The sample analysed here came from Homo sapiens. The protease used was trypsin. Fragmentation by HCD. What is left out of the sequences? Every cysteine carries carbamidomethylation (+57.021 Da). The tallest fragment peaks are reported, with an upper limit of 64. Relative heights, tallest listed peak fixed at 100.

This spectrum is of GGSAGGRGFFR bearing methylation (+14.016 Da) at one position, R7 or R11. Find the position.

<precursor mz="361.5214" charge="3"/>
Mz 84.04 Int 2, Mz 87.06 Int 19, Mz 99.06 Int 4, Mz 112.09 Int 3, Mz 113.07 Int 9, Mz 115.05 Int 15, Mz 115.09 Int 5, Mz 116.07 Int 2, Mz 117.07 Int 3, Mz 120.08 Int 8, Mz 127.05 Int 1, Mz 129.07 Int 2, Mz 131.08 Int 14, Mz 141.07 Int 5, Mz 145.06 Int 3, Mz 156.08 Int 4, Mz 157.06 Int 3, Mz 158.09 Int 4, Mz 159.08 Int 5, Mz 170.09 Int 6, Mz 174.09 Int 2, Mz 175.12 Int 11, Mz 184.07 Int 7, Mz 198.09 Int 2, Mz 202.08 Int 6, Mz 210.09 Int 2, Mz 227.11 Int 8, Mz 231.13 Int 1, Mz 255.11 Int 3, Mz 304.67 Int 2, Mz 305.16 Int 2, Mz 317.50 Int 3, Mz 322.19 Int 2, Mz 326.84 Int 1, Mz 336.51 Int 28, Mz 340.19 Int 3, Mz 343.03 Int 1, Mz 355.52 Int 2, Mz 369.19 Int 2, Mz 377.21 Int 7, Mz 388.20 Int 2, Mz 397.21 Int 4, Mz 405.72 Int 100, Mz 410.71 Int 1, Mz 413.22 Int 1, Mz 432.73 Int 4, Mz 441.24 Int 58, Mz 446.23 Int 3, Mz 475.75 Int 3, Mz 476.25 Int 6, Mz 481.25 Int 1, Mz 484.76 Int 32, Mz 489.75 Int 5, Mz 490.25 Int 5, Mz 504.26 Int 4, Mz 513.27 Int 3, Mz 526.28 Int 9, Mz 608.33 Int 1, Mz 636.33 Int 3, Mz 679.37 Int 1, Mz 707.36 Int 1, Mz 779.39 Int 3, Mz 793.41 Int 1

The modification is placed on R7, which gives GGSAGGR[Methyl]GFFR. The signal assigned to y(1) at 175.12, y(2) at 322.19 and y(4) at 526.28 is compatible with R7 and not with R11.

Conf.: confident
Ions assigned: {"a(2)": 87.06, "Imm-R-NH3": 112.09, "b(2)": 115.05, "int(GS-CO)": 117.07, "Imm-F": 120.08, "int(GS-H2O)": 127.05, "int(AG)": 129.07, "int(SA-CO)": 131.08, "int(SA-H2O)": 141.07, "int(GS)": 145.06, "y(1)-NH3": 158.09, "int(SA)": 159.08, "a(3)": 174.09, "y(1)": 175.12, "b(3)-H2O": 184.07, "b(3)": 202.08, "b(4)-H2O": 255.11, "y(2)-NH3": 305.16, "y(2)": 322.19, "y(5)-NH3++": 340.19, "precursor-H2O+++": 355.52, "y(6)++": 377.21, "y(7)-NH3++": 397.21, "y(7)++": 405.72, "y(8)-NH3++": 432.73, "y(8)++": 441.24, "y(9)-H2O++": 475.75, "y(9)-NH3++": 476.25, "y(9)++": 484.76, "y(10)-H2O++": 504.26, "y(10)++": 513.27, "y(4)": 526.28, "y(5)-NH3": 679.37, "y(7)-NH3": 793.41}